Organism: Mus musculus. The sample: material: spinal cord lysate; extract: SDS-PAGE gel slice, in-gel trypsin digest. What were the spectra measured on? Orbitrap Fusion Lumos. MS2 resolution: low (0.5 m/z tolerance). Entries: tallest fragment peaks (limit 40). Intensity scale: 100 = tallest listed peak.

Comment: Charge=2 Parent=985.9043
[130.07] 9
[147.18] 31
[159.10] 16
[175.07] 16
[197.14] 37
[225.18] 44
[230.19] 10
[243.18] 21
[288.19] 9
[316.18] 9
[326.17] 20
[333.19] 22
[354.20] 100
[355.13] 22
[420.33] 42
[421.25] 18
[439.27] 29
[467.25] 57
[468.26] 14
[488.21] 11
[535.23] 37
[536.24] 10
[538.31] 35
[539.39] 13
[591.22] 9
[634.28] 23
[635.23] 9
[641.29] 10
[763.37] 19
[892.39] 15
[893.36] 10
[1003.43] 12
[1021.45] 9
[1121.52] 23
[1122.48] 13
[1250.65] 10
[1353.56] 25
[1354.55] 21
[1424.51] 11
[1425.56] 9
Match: [Gln->pyro-Glu]-QLELACET[Phospho]QEEVDSWK
Probability correct: 0.99
Calculated mass: 1969.8016 Da
Mass error: -3.9 ppm
Protein: Dynamin-1 (Dnm1, P39053)
Residues: 602-617
Taxon: Mus musculus
Peak annotations: 130.07 -> y(1)-NH3, 147.18 -> y(1), 159.10 -> W immonium, 197.14 -> a(2), 225.18 -> b(2), 316.18 -> y(2)-NH3, 326.17 -> a(3), 333.19 -> y(2), 354.20 -> b(3), 355.13 -> b(3) iso1, 420.33 -> y(3), 439.27 -> a(4), 467.25 -> b(4), 468.26 -> b(4) iso1, 535.23 -> y(4), 536.24 -> y(4) iso1, 538.31 -> b(5), 539.39 -> b(5) iso1, 634.28 -> y(5), 635.23 -> y(5) iso1, 641.29 -> b(6), 763.37 -> y(6), 892.39 -> y(7), 893.36 -> y(7) iso1, 1003.43 -> y(8)-NH3